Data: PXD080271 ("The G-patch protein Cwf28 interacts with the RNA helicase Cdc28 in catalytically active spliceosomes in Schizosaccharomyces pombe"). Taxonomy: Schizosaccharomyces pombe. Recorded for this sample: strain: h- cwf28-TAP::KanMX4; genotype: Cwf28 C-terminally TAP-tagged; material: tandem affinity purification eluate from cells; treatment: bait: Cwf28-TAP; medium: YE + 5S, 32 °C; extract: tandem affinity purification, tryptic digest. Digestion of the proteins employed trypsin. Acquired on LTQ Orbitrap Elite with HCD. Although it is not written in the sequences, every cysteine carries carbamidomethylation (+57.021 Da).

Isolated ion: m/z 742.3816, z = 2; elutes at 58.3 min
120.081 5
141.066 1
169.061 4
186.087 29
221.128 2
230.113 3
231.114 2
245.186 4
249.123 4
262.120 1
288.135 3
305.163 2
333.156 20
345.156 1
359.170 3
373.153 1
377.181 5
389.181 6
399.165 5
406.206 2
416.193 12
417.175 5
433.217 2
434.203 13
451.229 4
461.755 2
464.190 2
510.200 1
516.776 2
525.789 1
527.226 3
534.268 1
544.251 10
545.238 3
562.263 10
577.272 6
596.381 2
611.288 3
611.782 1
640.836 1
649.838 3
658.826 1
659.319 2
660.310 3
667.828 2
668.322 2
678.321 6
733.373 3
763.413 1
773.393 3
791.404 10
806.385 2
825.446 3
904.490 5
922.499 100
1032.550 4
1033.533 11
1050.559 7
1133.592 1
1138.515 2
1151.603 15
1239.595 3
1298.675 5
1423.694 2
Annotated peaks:
245.19,y2
596.38,y5
825.45,y8
922.50,y9
461.76,y9++
1050.56,y10
1151.60,y11
1298.68,y12
649.84,y12++
186.09,b2
333.16,b3
434.20,b4
562.26,b5
659.32,b6
904.49,y9-H2O
1032.55,y10-H2O
1033.53,y10-NH3
516.78,y10-H2O++
1133.59,y11-H2O
640.84,y12-H2O++
169.06,b2-NH3
416.19,b4-H2O
417.18,b4-NH3
544.25,b5-H2O
545.24,b5-NH3
611.29,b12-H2O++
611.78,b12-NH3++
667.83,b13-H2O++
668.32,b13-NH3++
305.16,a3
406.21,a4
534.27,a5
733.37,p-H2O++
221.13,int FT-CO
230.11,int TQ
231.11,int FT-H2O
249.12,int FT
262.12,int NF
359.17,int FTQ-H2O
377.18,int FTQ
464.19,int PGGDH
577.27,int PGGDHL
120.08,Imm-F
Possible identities:
- ANFTQPGGDHLTLL: 99%
Modified residues: none | Chemical formula: C66H102N18O21 | Precursor error: +1.3 ppm | Intensity explained: 84% | Backbone bonds with an ion: 7 of 13 | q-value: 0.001 | From protein: Pre-mRNA-splicing factor ATP-dependent RNA helicase-like protein cdc28 (cdc28, Q10752) | Location: 888-901 | Organism: Schizosaccharomyces pombe | Neutral mass: 1482.749 Da | Cleavage: one end was not made by the enzyme